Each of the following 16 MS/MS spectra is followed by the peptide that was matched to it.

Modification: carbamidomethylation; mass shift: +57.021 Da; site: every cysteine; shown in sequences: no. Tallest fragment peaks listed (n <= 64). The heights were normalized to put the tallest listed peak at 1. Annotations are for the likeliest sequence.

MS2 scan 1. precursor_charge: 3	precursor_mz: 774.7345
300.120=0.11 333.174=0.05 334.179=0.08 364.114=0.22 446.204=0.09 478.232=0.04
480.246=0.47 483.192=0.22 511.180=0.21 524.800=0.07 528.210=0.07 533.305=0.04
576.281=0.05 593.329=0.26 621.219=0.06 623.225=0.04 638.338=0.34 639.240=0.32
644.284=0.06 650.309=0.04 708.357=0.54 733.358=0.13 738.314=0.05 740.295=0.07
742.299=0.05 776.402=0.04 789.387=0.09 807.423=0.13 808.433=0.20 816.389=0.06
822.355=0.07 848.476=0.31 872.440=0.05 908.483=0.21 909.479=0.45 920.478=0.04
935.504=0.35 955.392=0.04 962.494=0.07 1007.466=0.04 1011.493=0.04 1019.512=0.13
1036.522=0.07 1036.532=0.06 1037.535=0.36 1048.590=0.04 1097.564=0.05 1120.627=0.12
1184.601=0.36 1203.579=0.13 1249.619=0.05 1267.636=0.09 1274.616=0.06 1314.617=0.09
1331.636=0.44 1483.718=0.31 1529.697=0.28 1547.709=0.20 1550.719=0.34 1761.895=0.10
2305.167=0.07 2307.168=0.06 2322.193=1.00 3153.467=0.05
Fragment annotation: y5 = 638.338; y7 = 848.476; y8 = 935.504; y9 = 1048.590; y9++ = 524.800; y16 = 1761.895; y18++ = 1019.512; y20++ = 1097.564; b7 = 789.387; b11 = 1203.579; b12 = 1274.616; y16-H2O++ = 872.440; parent = 2322.193
Candidate peptides: {"KGVEFPMADLDALSPIHTPQR": "90%"}
Bond coverage: 9 of 20; Protein: TOM1-like protein 2 (TOM1L2, Q6ZVM7); Protein positions: 147-167; Order taken from the database: G2-V3, E4-F5, P6-M7, A8-D11, P15-I16, H17-R21

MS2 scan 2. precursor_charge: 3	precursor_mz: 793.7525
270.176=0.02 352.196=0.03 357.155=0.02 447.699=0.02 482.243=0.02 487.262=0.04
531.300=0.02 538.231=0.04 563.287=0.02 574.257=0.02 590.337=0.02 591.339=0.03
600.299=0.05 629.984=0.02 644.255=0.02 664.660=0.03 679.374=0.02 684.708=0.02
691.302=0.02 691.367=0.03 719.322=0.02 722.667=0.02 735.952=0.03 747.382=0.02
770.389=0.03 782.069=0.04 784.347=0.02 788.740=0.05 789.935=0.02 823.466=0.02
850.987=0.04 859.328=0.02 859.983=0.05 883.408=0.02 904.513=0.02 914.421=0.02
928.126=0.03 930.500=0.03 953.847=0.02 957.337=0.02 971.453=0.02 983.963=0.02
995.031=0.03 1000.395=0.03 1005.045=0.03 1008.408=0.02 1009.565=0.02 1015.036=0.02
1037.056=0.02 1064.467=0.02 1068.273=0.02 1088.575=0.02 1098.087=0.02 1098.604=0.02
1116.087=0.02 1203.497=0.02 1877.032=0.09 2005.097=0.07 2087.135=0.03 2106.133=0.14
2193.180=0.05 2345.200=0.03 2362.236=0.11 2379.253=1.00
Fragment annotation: y4 = 487.262; y10++ = 591.339; y15++ = 859.983; y17 = 1877.032; y18 = 2005.097; y19 = 2106.133; y20 = 2193.180; b5 = 574.257; y15-H2O++ = 850.987; y17-NH3++ = 930.500; y20-NH3++ = 1088.575; b3-H2O = 357.155; parent = 2379.253; int. THL = 352.196
Candidate peptides: {"WSTQASSVTHLPIENLKPNTR": "90%"}
Bond coverage: 8 of 20; Protein: Fibronectin type III domain-containing protein 1 (FNDC1, Q4ZHG4); Protein positions: 1705-1725; Order taken from the database: S7-L11, P12-K17, P18-R21

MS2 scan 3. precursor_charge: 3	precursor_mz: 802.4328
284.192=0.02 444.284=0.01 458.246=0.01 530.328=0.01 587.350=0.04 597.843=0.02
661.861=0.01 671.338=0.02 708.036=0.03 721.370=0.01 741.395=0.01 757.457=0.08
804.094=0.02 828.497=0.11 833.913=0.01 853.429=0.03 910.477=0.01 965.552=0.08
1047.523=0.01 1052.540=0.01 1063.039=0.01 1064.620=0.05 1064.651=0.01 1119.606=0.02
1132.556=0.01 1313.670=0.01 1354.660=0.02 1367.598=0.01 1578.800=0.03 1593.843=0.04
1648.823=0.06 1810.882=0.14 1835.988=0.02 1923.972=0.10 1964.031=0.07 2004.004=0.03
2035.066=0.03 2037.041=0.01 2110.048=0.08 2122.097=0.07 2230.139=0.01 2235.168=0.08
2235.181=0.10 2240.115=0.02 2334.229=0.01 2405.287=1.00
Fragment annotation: y4 = 530.328; y5 = 587.350; y7 = 757.457; y8 = 828.497; y9 = 965.552; y10 = 1064.620; y12++ = 661.861; y14 = 1593.843; y17 = 1964.031; y18 = 2035.066; y19 = 2122.097; y19+++ = 708.036; y20 = 2235.168; y21 = 2334.229; b3 = 284.192; b12++ = 671.338; b15 = 1648.823; b16++ = 853.429; y19-H2O++ = 1052.540; parent = 2405.287
Candidate peptides: {"AVLSAEQLRDEEVHAGLGELLR": "99%"}
Bond coverage: 14 of 21; Protein: Serpin H1 (SERPINH1, P50454); Protein positions: 95-116; Order taken from the database: E6-L8, R9-D10, E19-R22

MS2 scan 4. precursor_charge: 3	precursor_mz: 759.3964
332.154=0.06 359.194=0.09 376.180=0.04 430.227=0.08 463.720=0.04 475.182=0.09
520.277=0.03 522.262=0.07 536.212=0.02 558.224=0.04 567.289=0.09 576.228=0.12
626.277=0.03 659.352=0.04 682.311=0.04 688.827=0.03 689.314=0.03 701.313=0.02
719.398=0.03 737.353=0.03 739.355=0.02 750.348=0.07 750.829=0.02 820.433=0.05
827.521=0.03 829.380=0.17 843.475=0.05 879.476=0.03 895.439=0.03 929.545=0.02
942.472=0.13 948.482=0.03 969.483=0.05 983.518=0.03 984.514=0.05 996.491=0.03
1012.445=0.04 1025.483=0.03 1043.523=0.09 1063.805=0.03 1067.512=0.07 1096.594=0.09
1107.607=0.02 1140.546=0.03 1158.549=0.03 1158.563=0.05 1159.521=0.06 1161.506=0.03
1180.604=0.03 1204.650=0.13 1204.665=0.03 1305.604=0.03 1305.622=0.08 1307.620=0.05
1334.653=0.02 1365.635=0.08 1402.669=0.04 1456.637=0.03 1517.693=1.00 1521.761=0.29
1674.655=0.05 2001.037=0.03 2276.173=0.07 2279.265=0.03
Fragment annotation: y6 = 719.398; y7 = 820.433; y8 = 983.518; y9 = 1096.594; b8 = 996.491; b9 = 1067.512; b10 = 1180.604; b17 = 2001.037
Candidate peptides: {"RFCLQYGAALIYTSVKEEK": "90%"}
Bond coverage: 7 of 18; Protein: Cytoplasmic dynein 1 light intermediate chain 2 (DYNC1LI2, O43237); Protein positions: 260-278; Order taken from the database: R1-A8, S14-E17, E18-K19

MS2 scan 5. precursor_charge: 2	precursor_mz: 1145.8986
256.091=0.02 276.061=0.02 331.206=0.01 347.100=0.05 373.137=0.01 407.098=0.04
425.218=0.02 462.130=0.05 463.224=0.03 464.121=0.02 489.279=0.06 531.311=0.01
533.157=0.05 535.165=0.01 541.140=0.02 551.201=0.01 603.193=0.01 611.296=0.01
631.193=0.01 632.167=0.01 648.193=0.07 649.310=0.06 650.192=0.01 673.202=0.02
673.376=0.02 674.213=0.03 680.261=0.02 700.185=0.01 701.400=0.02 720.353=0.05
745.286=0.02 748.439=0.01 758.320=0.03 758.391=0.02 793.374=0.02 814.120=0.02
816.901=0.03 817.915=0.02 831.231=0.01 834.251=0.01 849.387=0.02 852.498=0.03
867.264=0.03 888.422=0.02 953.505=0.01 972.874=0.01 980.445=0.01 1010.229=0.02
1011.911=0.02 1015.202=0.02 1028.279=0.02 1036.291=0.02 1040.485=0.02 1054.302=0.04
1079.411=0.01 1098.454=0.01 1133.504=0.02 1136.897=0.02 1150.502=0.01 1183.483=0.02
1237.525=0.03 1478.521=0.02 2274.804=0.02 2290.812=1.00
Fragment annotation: y3 = 331.206; y5 = 489.279; y6 = 649.310; y7 = 720.353; y8 = 849.387; y12 = 1237.525; b2 = 276.061; b3 = 347.100; b4 = 462.130; b5 = 533.157; b6 = 648.193; b9 = 1054.302; b9-H2O = 1036.291; parent-H2O++ = 1136.897; int. DADA = 373.137
Candidate peptides: {"CDADADCMDGSDEEACGTGVR": "99%"}
Bond coverage: 11 of 20; Protein: Prolow-density lipoprotein receptor-related protein 1 (LRP1, Q07954); Protein positions: 3632-3652; Order taken from the database: C1-D2, C7-D9, G10-E13, G17-T18, G19-R21

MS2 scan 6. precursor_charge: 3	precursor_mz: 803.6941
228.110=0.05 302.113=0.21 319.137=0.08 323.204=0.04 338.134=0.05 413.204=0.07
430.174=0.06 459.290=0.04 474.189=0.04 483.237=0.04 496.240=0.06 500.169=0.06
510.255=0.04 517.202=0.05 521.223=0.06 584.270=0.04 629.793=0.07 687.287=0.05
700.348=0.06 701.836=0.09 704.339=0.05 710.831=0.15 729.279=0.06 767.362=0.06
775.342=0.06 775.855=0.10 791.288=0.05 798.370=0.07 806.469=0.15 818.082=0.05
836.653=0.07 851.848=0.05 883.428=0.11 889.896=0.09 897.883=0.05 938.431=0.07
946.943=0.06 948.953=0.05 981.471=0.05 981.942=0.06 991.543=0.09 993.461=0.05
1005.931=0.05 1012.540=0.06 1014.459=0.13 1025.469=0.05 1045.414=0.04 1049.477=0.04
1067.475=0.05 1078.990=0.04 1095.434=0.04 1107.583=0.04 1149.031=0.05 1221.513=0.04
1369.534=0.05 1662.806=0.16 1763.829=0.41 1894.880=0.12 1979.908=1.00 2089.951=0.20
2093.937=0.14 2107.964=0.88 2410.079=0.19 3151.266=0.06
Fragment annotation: y9 = 1014.459; y12++ = 710.831; y13++ = 775.342; y14 = 1662.806; y15 = 1763.829; y16++ = 946.943; y17 = 1979.908; y18 = 2107.964; b2 = 302.113; b3 = 430.174; b4 = 517.202; y12-H2O++ = 701.836; y16-NH3++ = 938.431; y17-NH3++ = 981.942; y18-H2O = 2089.951; b4-NH3 = 500.169; b6-H2O = 729.279
Candidate peptides: {"DWQSETIEYKDDQDMHALGK": "90%"}
Bond coverage: 8 of 19; Protein: Cordon-bleu protein-like 1 (COBLL1, Q53SF7); Protein positions: 747-766; Order taken from the database: D1-W2, Y9-D11, D12-K20

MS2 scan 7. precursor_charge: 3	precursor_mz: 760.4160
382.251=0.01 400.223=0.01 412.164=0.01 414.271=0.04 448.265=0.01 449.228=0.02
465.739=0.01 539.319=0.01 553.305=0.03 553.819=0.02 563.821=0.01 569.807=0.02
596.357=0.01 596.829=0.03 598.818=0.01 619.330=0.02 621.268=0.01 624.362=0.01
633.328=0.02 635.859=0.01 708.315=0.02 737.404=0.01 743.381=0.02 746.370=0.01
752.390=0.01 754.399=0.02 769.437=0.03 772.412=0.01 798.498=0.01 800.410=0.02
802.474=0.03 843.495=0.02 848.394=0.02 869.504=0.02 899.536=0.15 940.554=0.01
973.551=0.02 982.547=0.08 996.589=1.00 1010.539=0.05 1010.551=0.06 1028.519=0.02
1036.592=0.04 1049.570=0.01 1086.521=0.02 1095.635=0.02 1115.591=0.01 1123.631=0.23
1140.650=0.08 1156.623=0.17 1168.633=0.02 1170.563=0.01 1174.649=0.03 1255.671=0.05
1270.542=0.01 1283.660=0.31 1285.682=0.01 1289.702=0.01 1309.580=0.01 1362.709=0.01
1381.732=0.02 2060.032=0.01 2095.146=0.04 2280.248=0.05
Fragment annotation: y4 = 414.271; y8 = 802.474; y9 = 899.536; y10 = 996.589; y11 = 1156.623; y21 = 2095.146; b8 = 743.381; b9 = 800.410; b10++ = 449.228; b11 = 1010.539; b12 = 1123.631; b13 = 1283.660; b12-H2O++ = 553.305; b13-H2O++ = 633.328; b14-H2O = 1362.709; a9 = 772.412; a11 = 982.547; a12 = 1095.635; a13 = 1255.671; parent-H2O+++ = 754.399; int. CPPG = 412.164
Candidate peptides: {"SPPGPHGLGPLLCPPGAFLPGLK": "90%"}
Bond coverage: 10 of 22; Protein: Neurogenic locus notch homolog protein 3 (NOTCH3, Q9UM47); Protein positions: 2032-2054; Order taken from the database: S1-P2, P3-L8, G16-L19, P20-K23

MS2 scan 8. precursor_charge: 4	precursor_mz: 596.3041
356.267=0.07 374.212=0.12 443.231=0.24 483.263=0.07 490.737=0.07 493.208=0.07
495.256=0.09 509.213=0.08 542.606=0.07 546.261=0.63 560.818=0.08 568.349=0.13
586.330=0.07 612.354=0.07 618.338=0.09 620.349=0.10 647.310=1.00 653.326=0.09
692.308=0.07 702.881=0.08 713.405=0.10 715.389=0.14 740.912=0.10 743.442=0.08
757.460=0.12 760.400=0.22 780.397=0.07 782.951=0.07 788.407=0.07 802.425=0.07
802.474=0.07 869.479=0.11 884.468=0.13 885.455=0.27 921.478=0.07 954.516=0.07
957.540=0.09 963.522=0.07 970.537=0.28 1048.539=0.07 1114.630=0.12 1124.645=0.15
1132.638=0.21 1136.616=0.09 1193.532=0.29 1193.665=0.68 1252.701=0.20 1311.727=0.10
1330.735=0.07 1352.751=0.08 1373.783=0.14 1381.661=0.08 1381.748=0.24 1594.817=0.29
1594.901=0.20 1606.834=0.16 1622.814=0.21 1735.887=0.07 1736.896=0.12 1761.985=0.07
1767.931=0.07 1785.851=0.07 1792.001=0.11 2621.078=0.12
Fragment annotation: y3 = 374.212; y5 = 546.261; y6 = 647.310; y7 = 760.400; b4 = 509.213; b14 = 1622.814; b15 = 1735.887; a14 = 1594.817; b15 M+1 = 1736.896
Candidate peptides: {"HDQQFHSLKPISGFITGDQAR": "90%"}
Bond coverage: 5 of 20; Protein: Intersectin-1 (ITSN1, Q15811); Protein positions: 25-45; Order taken from the database: H1-Q4, F5-F14, G17-D18, Q19-R21

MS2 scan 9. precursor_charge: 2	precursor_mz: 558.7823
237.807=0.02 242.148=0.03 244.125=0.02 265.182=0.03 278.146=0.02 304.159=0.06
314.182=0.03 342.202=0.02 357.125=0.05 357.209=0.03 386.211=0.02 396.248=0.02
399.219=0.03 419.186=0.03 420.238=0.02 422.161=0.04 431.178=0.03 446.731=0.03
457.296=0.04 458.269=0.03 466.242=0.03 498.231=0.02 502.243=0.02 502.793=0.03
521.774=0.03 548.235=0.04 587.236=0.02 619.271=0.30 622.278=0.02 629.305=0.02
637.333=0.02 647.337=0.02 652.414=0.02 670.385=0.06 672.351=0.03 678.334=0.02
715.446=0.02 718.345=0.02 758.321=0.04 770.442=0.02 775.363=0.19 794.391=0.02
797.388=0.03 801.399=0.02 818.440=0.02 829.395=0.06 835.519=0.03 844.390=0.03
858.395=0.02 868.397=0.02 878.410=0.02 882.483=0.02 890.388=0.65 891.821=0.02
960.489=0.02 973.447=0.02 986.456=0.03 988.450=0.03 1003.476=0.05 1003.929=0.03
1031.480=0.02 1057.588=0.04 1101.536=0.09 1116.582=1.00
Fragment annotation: y2 = 304.159; y3 = 419.186; y4 = 548.235; y5 = 619.271; y6 = 718.345; y7 = 775.363; y8 = 890.388; y9 = 1003.476; y9++ = 502.243; b3 = 342.202; b4 = 399.219; y7-NH3 = 758.321; y9-NH3 = 986.456
Candidate peptides: {"LLDGVAEDER": "99%"}
Bond coverage: 8 of 9; Protein: Polycystin-2 (PKD2, Q13563); Protein positions: 884-893; Order taken from the database: E9-R10

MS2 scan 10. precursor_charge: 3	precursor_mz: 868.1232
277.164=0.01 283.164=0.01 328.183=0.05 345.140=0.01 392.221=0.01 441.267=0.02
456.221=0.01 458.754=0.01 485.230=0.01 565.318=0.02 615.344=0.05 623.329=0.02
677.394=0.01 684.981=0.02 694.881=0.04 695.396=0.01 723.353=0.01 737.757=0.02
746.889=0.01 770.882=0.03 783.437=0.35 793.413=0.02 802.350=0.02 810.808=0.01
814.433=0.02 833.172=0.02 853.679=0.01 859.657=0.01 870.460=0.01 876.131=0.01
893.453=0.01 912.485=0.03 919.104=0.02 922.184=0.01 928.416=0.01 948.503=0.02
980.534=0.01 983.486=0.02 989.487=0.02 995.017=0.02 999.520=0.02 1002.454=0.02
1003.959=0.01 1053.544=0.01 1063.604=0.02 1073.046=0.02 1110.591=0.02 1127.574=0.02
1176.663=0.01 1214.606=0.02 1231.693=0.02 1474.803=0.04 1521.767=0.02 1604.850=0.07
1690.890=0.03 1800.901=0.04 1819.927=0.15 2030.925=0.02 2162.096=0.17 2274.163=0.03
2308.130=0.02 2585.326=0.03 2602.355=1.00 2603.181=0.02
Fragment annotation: y5 = 615.344; y7 = 783.437; y7++ = 392.221; y8 = 912.485; y9 = 999.520; y10 = 1127.574; y11 = 1214.606; y19 = 2162.096; b3 = 328.183; b4 = 441.267; b9 = 1063.604; b12++ = 694.881; b15 = 1690.890; b16 = 1819.927; y14-H2O = 1521.767; y19-NH3++ = 1073.046; b14-H2O++ = 793.413; parent = 2602.355; int. QSE = 345.140; int. PHKPY = 623.329
Candidate peptides: {"DVLLPHKPYPEVSQSEPAPLETR": "90%"}
Bond coverage: 9 of 22; Protein: Target of Nesh-SH3 (ABI3BP, Q7Z7G0); Protein positions: 579-601; Order taken from the database: D1-L3, P5-Y9, P10-V12, P17-A18, P19-R23

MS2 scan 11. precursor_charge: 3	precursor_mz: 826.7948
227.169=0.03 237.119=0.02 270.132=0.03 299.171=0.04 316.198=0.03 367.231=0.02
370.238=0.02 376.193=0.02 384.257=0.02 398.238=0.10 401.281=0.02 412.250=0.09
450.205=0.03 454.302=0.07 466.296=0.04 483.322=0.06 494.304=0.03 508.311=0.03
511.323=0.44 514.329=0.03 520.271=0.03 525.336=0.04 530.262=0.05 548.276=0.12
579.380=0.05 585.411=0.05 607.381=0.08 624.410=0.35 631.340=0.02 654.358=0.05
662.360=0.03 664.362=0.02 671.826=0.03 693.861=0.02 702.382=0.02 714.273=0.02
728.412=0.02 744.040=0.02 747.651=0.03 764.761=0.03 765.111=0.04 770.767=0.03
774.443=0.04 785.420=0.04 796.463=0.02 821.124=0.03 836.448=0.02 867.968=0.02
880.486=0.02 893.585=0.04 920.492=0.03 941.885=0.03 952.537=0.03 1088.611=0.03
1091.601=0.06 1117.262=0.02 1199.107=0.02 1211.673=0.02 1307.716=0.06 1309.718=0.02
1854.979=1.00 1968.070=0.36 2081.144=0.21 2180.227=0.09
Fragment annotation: y3 = 401.281; y5 = 585.411; y12 = 1307.716; y12++ = 654.358; y14++ = 785.420; y17 = 1854.979; y18 = 1968.070; y19 = 2081.144; y20 = 2180.227; b3 = 299.171; b4 = 398.238; b5 = 511.323; b6 = 624.410; y3-NH3 = 384.257; b5-NH3 = 494.304; b6-NH3 = 607.381; parent-NH3+++ = 821.124; int. QVII = 454.302; int. PSTYV = 548.276
Candidate peptides: {"VAQVIIPSTYVPGTTNHDIALLR": "90%"}
Bond coverage: 8 of 22; Protein: Coagulation factor VII (F7, P08709); Protein positions: 285-307; Order taken from the database: V1-Q3, P7-T9, Y10-V11, P12-D18, I19-A20, L21-R23

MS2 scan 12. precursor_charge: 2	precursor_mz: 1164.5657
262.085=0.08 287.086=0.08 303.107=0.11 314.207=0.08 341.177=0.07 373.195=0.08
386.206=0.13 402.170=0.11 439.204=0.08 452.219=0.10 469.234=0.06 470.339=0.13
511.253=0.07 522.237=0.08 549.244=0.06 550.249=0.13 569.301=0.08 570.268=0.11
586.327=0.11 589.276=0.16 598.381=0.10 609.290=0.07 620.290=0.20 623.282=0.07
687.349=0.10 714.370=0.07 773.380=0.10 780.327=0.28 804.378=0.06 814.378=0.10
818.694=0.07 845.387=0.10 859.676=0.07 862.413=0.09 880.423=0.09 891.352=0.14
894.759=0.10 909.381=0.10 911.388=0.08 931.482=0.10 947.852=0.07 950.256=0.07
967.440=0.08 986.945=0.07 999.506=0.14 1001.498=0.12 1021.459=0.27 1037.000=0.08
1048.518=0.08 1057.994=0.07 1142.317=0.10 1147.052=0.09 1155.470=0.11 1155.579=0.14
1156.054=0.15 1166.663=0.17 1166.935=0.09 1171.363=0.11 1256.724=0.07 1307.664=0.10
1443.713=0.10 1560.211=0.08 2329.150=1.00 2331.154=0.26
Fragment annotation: y5 = 549.244; y6 = 620.290; y7 = 780.327; y9 = 1021.459; b4 = 386.206; b6 = 586.327; b8 = 880.423; b9 = 967.440; b12 = 1307.664; y8-NH3 = 891.352; b6-NH3 = 569.301; b8-H2O = 862.413; parent-H2O++ = 1155.579; parent-NH3++ = 1156.054
Candidate peptides: {"TLGNVTYMSQVLIQCAGSEEK": "90%"}
Bond coverage: 8 of 20; Protein: Rho guanine nucleotide exchange factor 7 (ARHGEF7, Q14155); Protein positions: 476-496; Order taken from the database: T1-N4, V5-T6, Y7-M8, Q10-L12, I13-Q14, G17-K21

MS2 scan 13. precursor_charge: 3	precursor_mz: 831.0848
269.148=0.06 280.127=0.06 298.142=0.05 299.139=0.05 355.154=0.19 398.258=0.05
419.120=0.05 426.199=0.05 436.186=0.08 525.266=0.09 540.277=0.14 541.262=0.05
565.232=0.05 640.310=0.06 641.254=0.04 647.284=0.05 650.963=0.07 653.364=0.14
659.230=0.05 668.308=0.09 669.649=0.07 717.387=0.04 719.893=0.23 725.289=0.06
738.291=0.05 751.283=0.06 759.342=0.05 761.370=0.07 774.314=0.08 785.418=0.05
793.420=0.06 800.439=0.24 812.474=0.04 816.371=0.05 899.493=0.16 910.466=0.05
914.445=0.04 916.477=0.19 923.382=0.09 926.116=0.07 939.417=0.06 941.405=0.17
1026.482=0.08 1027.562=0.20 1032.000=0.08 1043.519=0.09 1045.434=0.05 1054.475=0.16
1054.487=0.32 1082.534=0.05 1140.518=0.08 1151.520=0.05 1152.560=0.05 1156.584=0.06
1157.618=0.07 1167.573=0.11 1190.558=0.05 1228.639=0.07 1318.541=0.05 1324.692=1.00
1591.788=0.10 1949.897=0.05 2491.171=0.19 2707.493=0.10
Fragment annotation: y4 = 540.277; y5 = 653.364; y6 = 800.439; y7 = 899.493; y9 = 1027.562; y10 = 1156.584; y12 = 1324.692; b12 = 941.405; b13 = 1054.475; b14 = 1167.573; b8-H2O = 641.254; b12-H2O = 923.382; a13 = 1026.482; int. PAE = 298.142; int. PAEGA = 426.199; int. PAEGAV = 525.266
Candidate peptides: {"EEGAGGSAGGPALLPAEGAVFLTTYR": "90%"}
Bond coverage: 9 of 25; Protein: Myotubularin-related protein 5 (SBF1, O95248); Protein positions: 911-936; Order taken from the database: E1-A12, P15-A16, G18-A19, T23-R26

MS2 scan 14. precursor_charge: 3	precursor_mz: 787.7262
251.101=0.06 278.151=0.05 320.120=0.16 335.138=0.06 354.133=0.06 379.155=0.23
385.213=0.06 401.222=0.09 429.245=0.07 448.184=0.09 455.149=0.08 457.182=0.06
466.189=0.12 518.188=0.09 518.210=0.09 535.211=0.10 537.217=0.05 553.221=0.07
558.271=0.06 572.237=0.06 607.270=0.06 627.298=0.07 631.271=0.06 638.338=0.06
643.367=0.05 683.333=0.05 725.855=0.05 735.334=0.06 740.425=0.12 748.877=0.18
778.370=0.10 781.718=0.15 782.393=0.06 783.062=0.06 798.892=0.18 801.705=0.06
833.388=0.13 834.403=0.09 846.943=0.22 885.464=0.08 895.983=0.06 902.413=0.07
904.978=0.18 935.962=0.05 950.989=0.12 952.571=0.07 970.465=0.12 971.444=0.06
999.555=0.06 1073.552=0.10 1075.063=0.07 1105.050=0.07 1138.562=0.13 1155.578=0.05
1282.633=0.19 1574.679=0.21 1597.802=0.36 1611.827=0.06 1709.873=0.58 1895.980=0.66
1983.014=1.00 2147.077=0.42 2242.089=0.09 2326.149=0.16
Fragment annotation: y2 = 278.151; y7 = 833.388; y8 = 970.465; y12 = 1282.633; y15++ = 798.892; y16 = 1709.873; y17++ = 904.978; y18 = 1895.980; y19 = 1983.014; y20++ = 1073.552; b3 = 379.155; b4 = 466.189; b5 = 553.221; y16-NH3++ = 846.943; y17-H2O++ = 895.983; y21-H2O = 2242.089; b4-H2O = 448.184; b5-H2O = 535.211; parent-H2O+++ = 781.718; int. YS = 251.101; int. GFHD = 457.182
Candidate peptides: {"TNYSSVLTNVGAALHGFHDVMK": "90%"}
Bond coverage: 10 of 21; Protein: Protein phosphatase 1 regulatory subunit 21 (PPP1R21, Q6ZMI0); Protein positions: 418-439; Order taken from the database: T1-N2, T8-V10, G11-L14, G16-V20, M21-K22

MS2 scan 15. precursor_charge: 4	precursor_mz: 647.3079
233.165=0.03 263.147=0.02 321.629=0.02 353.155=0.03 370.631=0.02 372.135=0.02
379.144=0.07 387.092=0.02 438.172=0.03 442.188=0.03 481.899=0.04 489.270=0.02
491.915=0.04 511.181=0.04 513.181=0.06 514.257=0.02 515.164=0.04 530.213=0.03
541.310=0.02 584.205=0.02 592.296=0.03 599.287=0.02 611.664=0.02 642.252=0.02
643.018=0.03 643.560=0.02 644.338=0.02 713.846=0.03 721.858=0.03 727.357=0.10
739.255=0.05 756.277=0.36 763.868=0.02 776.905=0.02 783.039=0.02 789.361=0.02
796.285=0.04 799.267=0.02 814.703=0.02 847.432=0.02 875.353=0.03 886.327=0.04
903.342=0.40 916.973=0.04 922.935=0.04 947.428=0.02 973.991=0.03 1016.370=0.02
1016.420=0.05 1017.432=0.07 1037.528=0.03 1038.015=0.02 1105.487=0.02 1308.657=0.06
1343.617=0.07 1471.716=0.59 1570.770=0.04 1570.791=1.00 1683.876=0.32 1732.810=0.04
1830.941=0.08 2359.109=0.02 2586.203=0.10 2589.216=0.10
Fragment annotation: y10 = 1308.657; y11 = 1471.716; y12 = 1570.791; y13 = 1683.876; y14 = 1830.941; y16++ = 1037.528; b3 = 353.155; b4 = 513.181; b6 = 756.277; b7 = 903.342; b8 = 1016.420; y11-H2O++ = 727.357; b6-NH3 = 739.255; b7-NH3 = 886.327; a7 = 875.353; parent = 2586.203
Candidate peptides: {"SHQCQDFIVYLRDETEFRDK": "90%"}
Bond coverage: 7 of 19; Protein: Integrin alpha-8 (ITGA8, P53708); Protein positions: 577-596; Order taken from the database: S1-Q3, Q5-D6, L11-K20

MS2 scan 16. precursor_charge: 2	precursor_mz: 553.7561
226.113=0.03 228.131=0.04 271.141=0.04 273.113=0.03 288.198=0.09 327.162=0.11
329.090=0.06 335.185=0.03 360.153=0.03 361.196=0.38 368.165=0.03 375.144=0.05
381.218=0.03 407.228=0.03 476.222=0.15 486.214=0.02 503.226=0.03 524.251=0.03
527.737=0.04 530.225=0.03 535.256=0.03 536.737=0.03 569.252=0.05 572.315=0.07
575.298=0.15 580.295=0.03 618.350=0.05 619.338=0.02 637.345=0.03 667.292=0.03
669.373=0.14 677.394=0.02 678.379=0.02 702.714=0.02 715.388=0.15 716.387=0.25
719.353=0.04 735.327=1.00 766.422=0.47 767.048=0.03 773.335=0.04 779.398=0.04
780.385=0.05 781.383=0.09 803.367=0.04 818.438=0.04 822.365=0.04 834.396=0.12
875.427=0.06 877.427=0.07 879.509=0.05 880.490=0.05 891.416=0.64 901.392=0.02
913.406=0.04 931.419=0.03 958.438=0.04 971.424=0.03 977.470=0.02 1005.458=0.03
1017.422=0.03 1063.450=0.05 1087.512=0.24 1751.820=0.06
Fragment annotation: y2 = 361.196; y3 = 476.222; y4 = 575.298; y5 = 735.327; y5++ = 368.165; y6 = 834.396; y7 = 891.416; y8 = 1005.458; y8++ = 503.226; int. NGV = 271.141
Candidate peptides: {"TNGVCVDWR": "99%"}
Bond coverage: 7 of 8; Protein: von Willebrand factor (VWF, P04275); Protein positions: 2186-2194; Order taken from the database: W8-R9

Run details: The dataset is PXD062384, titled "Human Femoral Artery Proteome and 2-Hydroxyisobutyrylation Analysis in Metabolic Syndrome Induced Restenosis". In terms of species, the sample is from Homo sapiens. The digestion used trypsin. The instrument used was timsTOF Pro. Fragment m/z values are singly charged equivalents where a charge could be assigned, and as recorded otherwise.